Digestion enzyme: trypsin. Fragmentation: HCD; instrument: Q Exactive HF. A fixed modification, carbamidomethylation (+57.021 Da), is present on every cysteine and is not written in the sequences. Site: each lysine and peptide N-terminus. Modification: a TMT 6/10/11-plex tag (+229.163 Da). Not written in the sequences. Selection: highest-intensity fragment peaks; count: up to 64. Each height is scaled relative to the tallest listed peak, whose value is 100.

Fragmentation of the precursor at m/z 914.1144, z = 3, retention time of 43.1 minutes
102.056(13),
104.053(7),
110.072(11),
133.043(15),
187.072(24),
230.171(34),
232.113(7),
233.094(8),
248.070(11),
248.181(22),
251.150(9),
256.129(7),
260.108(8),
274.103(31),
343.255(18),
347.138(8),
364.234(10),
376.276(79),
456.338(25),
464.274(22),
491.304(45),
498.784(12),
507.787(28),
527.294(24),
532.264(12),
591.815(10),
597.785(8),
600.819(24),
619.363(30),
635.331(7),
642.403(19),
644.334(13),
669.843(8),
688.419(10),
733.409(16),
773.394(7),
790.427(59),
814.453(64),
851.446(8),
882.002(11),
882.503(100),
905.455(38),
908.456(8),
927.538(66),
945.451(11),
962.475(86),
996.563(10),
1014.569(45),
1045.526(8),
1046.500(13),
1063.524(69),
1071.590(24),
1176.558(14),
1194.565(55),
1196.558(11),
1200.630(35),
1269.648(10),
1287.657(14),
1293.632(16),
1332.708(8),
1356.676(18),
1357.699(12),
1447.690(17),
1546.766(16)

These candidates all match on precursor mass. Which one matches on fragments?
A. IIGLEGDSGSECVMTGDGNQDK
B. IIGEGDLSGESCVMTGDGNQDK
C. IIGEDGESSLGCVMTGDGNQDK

Choice B (IIGEGDLSGESCVMTGDGNQDK). For the b and y ions, the match counts are 20 for A, 23 for B and 19 for C.

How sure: 99%
Assigned peaks: 102.056 -> immonium E; 104.053 -> immonium M; 133.043 -> immonium C(cam); 187.072 -> internal-GE; 230.171 -> whole tag; 232.113 -> internal-CV-28; 233.094 -> internal-MT; 248.070 -> internal-SC; 260.108 -> internal-CV; 274.103 -> internal-SGE; 343.255 -> b1; 347.138 -> internal-SCV; 376.276 -> y1; 456.338 -> b2; 491.304 -> y2; 532.264 -> y8^2+; 597.785 -> y9^2+; 619.363 -> y3; 642.403 -> b4; 733.409 -> y4; 773.394 -> y5-17; 790.427 -> y5; 814.453 -> b6; 905.455 -> y6; 927.538 -> b7; 945.451 -> y7-17; 962.475 -> y7; 996.563 -> b8-18; 1014.569 -> b8; 1046.500 -> y8-17; 1063.524 -> y8; 1071.590 -> b9; 1176.558 -> y9-18; 1194.565 -> y9; 1200.630 -> b10; 1269.648 -> b11-18; 1287.657 -> b11; 1293.632 -> y10; 1447.690 -> b12; 1546.766 -> b13